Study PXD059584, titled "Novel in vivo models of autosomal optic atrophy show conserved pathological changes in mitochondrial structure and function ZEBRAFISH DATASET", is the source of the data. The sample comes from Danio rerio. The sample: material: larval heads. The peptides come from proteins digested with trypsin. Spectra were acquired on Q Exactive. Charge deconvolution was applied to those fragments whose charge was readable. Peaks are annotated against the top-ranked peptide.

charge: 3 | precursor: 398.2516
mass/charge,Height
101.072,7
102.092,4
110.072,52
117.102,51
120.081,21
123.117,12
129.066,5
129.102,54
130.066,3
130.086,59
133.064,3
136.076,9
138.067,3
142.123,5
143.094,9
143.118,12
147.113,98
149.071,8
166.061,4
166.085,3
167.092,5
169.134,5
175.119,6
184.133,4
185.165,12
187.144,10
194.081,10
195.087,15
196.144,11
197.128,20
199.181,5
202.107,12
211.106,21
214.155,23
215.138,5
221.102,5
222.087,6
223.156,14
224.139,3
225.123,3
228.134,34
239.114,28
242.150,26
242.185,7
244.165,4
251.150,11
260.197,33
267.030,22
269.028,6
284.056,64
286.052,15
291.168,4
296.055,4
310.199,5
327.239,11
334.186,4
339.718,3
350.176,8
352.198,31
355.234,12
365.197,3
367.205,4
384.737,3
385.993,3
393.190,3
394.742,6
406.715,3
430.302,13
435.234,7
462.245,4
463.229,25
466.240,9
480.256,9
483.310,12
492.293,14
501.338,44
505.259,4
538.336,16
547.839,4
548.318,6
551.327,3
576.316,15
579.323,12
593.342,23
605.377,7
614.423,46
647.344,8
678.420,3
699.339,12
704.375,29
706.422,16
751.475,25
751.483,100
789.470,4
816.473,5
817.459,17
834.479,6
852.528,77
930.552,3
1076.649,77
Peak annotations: 101.072 = Imm-Q | 110.072 = Imm-H | 129.066 = AG internal | 129.102 = y1-H2O | 130.086 = y1-NH3 | 147.113 = y1 | 187.144 = y3^2+ | 197.128 = IT-H2O internal | 211.106 = b2-NH3 | 214.155 = QI-CO internal | 215.138 = IT internal | 221.102 = TH-H2O internal | 223.156 = HI-CO internal | 228.134 = b2 | 239.114 = TH internal | 242.150 = QI internal | 242.185 = y2-H2O | 251.150 = HI internal | 260.197 = y2 | 334.186 = ITH-H2O internal | 352.198 = ITH internal | 355.234 = IAGL internal | 430.302 = y4 | 480.256 = QITH internal | 483.310 = y9^2+ | 501.338 = y5 | 538.336 = y10-H2O^2+ | 551.327 = a5 | 579.323 = b5 | 614.423 = y6 | 751.483 = y7 | 852.528 = y8 | 1076.649 = y10-NH3
Peptide matches:
1. VQITHIAGLIK (confidence 99%)
PTMs: none
Formula: C55H97N15O14
Theoretical neutral mass: 1191.7339 Da
Explained intensity: 59%
Observed mass: 1191.733 Da